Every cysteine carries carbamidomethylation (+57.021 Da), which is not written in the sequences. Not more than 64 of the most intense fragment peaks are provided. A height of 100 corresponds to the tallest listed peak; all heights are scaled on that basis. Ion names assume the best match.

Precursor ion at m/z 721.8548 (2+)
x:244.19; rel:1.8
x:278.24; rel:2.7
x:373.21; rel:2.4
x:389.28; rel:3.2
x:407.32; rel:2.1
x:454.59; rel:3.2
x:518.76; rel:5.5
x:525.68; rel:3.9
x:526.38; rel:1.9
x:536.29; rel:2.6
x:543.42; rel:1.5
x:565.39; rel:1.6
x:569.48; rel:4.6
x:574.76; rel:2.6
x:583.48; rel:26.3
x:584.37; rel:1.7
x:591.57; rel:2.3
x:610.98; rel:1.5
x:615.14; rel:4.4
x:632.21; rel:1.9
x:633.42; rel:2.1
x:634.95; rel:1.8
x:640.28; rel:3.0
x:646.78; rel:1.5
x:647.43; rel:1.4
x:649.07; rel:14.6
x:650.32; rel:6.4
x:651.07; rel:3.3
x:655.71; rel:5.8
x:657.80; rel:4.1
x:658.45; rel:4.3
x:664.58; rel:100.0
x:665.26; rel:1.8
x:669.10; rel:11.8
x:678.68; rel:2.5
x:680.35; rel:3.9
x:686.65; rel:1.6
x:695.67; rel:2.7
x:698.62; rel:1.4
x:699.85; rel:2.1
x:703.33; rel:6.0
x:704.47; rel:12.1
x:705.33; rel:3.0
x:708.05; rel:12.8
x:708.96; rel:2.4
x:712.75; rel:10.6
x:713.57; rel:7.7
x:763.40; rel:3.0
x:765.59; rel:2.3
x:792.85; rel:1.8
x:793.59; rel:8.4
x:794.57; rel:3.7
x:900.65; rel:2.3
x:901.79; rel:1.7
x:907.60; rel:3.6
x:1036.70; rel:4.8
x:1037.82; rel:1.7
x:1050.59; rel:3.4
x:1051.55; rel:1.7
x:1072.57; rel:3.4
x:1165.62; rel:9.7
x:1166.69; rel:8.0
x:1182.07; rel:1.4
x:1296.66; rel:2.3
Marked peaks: y2 278.24, y3-H2O 389.28, y3 407.32, y4 536.29, b10^2 583.48, y5-NH3 633.42, b11^2 649.07, y11^2 664.58, b6 680.35, precursor-H2O^2 712.75, y6 763.40, a7 765.59, b7 793.59, b7 isotope 794.57, y7 900.65, b8 907.60, b9 1036.70, b9 isotope 1037.82, y9 1072.57, b10 1165.62, b10 isotope 1166.69, b11 1296.66
Peptide: DVRATHINEEMK
How sure: very strong, 99%
PTMs: none
Molecular formula: C59H99N19O21S
Protein match: Bifunctional malic/malolactic enzyme (ytsJ, O34962)
Taxon: Bacillus subtilis

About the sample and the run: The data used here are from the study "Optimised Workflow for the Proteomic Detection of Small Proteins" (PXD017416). Material from Bacillus subtilis subsp. subtilis str. 168 was analysed. Conditions of this sample: strain: 168 trp+; material: cells (intracellular proteins); extract: Lys-C digest; method: LTQ Orbitrap Elite, CID. The technique used to fragment the peptides was CID. Low-resolution MS/MS; allow 0.5 m/z on fragment masses.